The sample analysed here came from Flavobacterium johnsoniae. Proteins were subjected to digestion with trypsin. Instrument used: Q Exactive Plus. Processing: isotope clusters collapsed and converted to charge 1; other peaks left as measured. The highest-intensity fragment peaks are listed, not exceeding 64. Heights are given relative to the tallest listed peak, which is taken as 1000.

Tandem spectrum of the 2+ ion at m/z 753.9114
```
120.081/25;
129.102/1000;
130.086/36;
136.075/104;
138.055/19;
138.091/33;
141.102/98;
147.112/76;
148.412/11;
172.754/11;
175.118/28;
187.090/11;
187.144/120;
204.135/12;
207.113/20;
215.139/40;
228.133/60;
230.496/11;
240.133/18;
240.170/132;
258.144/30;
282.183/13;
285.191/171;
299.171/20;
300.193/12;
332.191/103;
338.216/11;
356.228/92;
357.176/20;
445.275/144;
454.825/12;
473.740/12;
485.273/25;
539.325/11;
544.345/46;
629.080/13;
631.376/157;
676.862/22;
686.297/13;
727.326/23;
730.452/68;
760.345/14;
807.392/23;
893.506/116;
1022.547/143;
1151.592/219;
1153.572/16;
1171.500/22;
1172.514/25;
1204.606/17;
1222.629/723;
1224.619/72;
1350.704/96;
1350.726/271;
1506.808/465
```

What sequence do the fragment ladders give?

In neutral form, the 2+ precursor at m/z 753.9114 has a mass of 1505.808 Da.

Take water plus a proton (19.018) as the start and read the y series from the C-terminus:
y1 147.112: +128.094 = K
y3 332.191: +185.079 = a gap that could be A + N, or G + Q
y4 445.275: +113.084 = L/I
y5 544.345: +99.070 = V
y6 631.376: +87.031 = S
y8 893.506: +262.130 = a gap that could be V + Y
y9 1022.547: +129.041 = E
y10 1151.592: +129.045 = E
y11 1222.629: +71.037 = A
y12 1350.726: +128.097 = K
From the last y ion up to MH+: 156.09 = V with the terminal +57.02

The b series goes from the N-terminus, and its starting value is a proton (1.007):
b2 285.191: +284.184 = a gap that could be K + R
b3 356.228: +71.037 = A
b4 485.273: +129.045 = E

Result: [+57.0215]-VKAEE[gap 262.130]SVL[gap 185.079]K, incomplete where a mass is shown. Leu and Ile weigh the same, so both are written L.

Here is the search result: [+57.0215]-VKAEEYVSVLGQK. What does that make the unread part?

YV weighs 262.132, for the gap of 262.130.
GQ weighs 185.080, for the gap of 185.079.
Calculated mass 1505.809 Da; observed 1505.808 Da.

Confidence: probable, 85%
Matched peaks:
- a1, 129.102
- y11, 1222.629
- parent, 1506.808
- y12, 1350.726
- y10, 1151.592
- b2, 285.191
- y6, 631.376
- y4, 445.275
- y9, 1022.547
- y8, 893.506
- immonium Y, 136.075
- y3, 332.191
- b3, 356.228
- y1, 147.112
- y5, 544.345
- y1-17, 130.086
- y2-17, 258.144
- b4, 485.273
- int(LGQ), 299.171
- y11-18, 1204.606
- b6-17, 760.345
- int(SVL-18), 282.183
- int(SVL), 300.193
- b3-18, 338.216